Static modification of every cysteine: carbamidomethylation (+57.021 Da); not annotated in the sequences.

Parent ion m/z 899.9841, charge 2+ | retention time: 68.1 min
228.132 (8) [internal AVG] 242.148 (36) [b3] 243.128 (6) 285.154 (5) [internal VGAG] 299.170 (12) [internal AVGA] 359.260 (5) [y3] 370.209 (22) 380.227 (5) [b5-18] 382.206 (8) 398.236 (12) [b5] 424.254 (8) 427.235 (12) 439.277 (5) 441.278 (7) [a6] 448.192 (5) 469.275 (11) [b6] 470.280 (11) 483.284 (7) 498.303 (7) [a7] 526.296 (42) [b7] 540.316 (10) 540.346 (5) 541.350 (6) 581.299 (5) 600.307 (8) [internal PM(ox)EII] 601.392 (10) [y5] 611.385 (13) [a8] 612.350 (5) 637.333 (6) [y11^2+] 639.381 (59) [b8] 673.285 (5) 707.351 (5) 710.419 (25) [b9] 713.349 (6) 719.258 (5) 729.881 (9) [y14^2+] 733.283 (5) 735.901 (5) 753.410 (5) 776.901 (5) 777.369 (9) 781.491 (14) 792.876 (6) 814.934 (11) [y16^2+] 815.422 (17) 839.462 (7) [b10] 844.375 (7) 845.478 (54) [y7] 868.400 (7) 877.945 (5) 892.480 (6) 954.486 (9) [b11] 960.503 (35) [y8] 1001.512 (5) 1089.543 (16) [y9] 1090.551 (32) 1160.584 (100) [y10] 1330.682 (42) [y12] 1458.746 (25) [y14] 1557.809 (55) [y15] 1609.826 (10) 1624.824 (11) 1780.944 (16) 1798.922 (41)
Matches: {"AVAVGAGIAEDPM(ox)EIIVK": "99%"}
Modified residues: oxidation on M13; Cleavages seen: 12 of 17; Precursor neutral mass: 1797.954 Da; Residues the ladder does not order: A1-V2, P12-M13, E14-I15, I16-K18

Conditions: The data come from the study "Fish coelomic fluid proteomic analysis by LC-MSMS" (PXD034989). Whole fluids stacked on NuPAGE gel and in-gel trypsin digested; HPLC fractions digested in solution. nanoLC on Aurora C18 column with 120 min (fluids) or 40 min (fractions) gradient, timsTOF Pro PASEF DDA. Enzyme: trypsin. Which instrument? timsTOF Pro.